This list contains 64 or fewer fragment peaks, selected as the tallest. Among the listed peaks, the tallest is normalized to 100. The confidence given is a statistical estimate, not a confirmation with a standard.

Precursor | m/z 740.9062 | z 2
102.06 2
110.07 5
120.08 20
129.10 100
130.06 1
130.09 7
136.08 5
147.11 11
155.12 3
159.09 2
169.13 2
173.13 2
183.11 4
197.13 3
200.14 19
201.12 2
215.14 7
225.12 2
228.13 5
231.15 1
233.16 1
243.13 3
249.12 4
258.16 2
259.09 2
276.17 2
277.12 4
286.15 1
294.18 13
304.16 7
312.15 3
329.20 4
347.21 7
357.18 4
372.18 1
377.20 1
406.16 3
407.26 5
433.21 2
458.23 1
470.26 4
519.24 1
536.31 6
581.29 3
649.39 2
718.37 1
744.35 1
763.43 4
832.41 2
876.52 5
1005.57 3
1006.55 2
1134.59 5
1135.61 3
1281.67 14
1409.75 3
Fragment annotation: 147.11 = y1 | 294.18 = y2 | 407.26 = y3 | 536.31 = y4 | 649.39 = y5 | 763.43 = y6 | 876.52 = y7 | 1005.57 = y8 | 1134.59 = y9 | 1281.67 = y10 | 1409.75 = y11 | 200.14 = b2 | 347.21 = b3 | 718.37 = b6 | 832.41 = b7 | 129.10 = y1-H2O | 130.09 = y1-NH3 | 276.17 = y2-H2O | 183.11 = b2-NH3 | 329.20 = b3-H2O | 215.14 = EL-CO internal | 225.12 = EL-H2O internal | 228.13 = LN internal | 243.13 = EL internal | 249.12 = FE-CO internal | 259.09 = EE internal | 277.12 = FE internal | 357.18 = ELN internal | 406.16 = FEE internal | 470.26 = ELNI internal | 519.24 = FEEL internal | 102.06 = imm(E) | 120.08 = imm(F)
Proposed sequence: AKFEELNIELFK (firm, 99%)
PTMs: none | Molecular formula: C70H109N15O20 | Calculated mass: 1479.7973 Da | Precursor mass error: +0.3 ppm | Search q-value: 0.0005 | Protein match: Endoplasmic reticulum chaperone BIP (DASC09_044940, A0AAV5QRU0) | Protein positions: 339-350 | Neutral mass: 1479.798 Da | Stretches of unproven order: none

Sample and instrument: Source organism: Saccharomycopsis capsularis. Recorded for this sample: strain: CBS5638; material: cells; time: 3 days (vegetative growth); medium: YPD agar. The proteins were cleaved with trypsin. Analysis was carried out on Q Exactive. Fragment peaks have been charge-reduced to 1+ wherever their charge could be determined.